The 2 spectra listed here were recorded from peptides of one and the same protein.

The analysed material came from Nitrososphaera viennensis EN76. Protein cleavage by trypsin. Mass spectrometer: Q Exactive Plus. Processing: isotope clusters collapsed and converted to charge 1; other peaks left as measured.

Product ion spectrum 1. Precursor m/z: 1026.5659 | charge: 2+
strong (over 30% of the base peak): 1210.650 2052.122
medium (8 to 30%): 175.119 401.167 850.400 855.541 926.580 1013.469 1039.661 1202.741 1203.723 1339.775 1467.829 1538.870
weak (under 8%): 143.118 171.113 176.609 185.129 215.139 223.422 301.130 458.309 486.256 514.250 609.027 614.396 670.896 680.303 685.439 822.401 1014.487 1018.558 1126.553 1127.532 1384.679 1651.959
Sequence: GIDDIAQHYLAK(+42.01)AGVLAVR [good]
Identified fragments:
- y1, 175.119
- y4, 458.309
- y6, 614.396
- y7, 685.439
- y8, 855.541
- y9, 926.580
- y10, 1039.661
- y12, 1339.775
- y13, 1467.829
- y14, 1538.870
- y15, 1651.959
- b2, 171.113
- b4, 401.167
- b5, 514.250
- b8, 850.400
- b9, 1013.469
- b10, 1126.553
- a2, 143.118
- a5, 486.256
- parent, 2052.122
- int IA, 185.129
- int HY, 301.130

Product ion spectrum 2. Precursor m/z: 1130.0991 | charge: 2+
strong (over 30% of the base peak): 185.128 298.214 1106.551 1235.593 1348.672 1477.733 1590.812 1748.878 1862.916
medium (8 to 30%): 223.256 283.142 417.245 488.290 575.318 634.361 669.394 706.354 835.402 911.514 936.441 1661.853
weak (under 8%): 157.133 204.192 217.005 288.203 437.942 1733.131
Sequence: IALVNSALEIEK(+42.01)TEMSAEIR [good]
Identified fragments:
- y2, 288.203
- y3, 417.245
- y4, 488.290
- y5, 575.318
- y6, 706.354
- y7, 835.402
- y8, 936.441
- y9, 1106.551
- y10, 1235.593
- y11, 1348.672
- y12, 1477.733
- y13, 1590.812
- y14, 1661.853
- y15, 1748.878
- y16, 1862.916
- b2, 185.128
- b3, 298.214
- b7, 669.394
- b9, 911.514
- a2, 157.133

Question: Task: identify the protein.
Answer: Archaeal thermosome (ths5, A0A060HJE7).

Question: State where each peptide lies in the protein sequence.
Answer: IALVNSALEIEKTEMSAEIR (244-263), GIDDIAQHYLAKAGVLAVR (301-319).

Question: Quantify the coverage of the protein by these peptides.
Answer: The sequence coverage is 39 of 557 residues, equal to 7%.